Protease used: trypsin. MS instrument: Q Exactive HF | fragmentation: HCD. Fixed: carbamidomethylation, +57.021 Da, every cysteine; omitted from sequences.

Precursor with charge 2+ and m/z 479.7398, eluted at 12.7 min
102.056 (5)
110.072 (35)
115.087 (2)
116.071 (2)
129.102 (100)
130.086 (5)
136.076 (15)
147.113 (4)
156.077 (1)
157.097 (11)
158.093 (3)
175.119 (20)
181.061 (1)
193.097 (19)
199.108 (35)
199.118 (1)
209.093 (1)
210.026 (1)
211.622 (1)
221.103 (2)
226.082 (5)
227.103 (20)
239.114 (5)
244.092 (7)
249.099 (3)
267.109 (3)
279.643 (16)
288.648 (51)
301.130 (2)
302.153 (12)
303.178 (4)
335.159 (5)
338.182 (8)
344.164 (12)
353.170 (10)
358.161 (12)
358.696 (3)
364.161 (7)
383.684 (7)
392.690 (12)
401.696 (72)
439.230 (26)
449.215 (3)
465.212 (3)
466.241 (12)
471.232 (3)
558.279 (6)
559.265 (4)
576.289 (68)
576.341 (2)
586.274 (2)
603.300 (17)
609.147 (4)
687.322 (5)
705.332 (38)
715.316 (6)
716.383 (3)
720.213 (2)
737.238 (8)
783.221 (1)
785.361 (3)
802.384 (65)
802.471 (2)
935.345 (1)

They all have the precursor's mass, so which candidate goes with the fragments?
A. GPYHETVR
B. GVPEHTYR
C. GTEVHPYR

B; GVPEHTYR.

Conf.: 99%
Peak assignments:
129.10: a2
401.70: y6^2
576.29: y4
802.38: y6
288.65: y4^2
705.33: y5
199.11: int PE-CO
110.07: Imm-H
439.23: y3
227.10: int PE
175.12: y1
279.64: y4-H2O^2
136.08: Imm-Y
344.16: y5-H2O^2
157.10: b2
353.17: y5^2
338.18: y2
364.16: int PEH
383.68: b7-H2O^2
558.28: y4-H2O
687.32: y5-H2O
239.11: int HT
102.06: Imm-E
559.27: y4-NH3
785.36: y6-NH3
465.21: int PEHT
267.11: int EH
249.10: int EH-H2O
158.09: y1-NH3
471.23: prec-NH3^2
221.10: int HT-H2O
209.09: int PE-H2O